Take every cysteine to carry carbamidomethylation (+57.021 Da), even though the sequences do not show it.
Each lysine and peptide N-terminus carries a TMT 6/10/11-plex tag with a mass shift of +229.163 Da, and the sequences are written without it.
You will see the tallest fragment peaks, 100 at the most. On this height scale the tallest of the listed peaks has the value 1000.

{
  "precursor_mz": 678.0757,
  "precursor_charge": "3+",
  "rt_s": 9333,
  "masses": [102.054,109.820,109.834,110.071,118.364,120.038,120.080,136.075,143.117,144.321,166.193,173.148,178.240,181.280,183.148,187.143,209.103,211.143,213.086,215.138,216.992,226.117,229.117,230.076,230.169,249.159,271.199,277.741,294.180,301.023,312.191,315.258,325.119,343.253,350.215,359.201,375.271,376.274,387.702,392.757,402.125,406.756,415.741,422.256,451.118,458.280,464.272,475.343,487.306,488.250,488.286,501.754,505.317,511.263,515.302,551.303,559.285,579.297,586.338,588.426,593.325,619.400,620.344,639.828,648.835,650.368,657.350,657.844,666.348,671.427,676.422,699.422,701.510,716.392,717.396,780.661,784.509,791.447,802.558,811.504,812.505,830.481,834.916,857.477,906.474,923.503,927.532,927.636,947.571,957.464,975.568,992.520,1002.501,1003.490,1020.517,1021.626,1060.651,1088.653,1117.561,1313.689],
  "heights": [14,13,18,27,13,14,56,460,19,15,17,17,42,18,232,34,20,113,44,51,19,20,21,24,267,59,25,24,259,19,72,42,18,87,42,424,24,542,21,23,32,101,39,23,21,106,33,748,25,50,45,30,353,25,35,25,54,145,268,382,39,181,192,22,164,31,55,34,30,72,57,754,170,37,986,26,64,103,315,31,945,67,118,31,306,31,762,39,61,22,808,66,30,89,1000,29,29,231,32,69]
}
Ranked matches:
  IYIGDDNPLTLIVK	near certain
Modifications: only the fixed ones; Molecular formula: C89[13C]8H160N18[15N]2O26; Theoretical neutral mass: 2031.2022 Da; Mass error: +1.5 ppm; Matched intensity: 38%; Backbone bonds with an ion: 12 of 13; From protein: Integrin subunit alpha V (ITGAV, A0ABI7YCS4); Protein positions: 646-659; Protein's organism: Felis catus; Order not fixed by the main ion series: Y2-I3
Fragment ions: 136.075 [imm Y]; 230.169 [whole tag]; 294.180 [internal PLT-H2O]; 312.191 [internal PLT]; 315.258 [a1]; 343.253 [b1]; 376.274 [y1]; 402.125 [internal GDDN]; 475.343 [y2]; 588.426 [y3]; 619.400 [b3]; 676.422 [b4]; 701.510 [y4]; 791.447 [b5]; 802.558 [y5]; 906.474 [b6]; 992.520 [a7]; 1002.501 [b7-H2O]; 1003.490 [b7-NH3]; 1020.517 [b7]; 1117.561 [b8]; 1313.689 [b10-H2O]

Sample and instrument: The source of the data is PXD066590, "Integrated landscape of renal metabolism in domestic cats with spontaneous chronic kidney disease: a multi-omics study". organism=Felis catus. Sample conditions: material: kidney cortex. Protease: trypsin. The spectra were recorded on Orbitrap Fusion Lumos.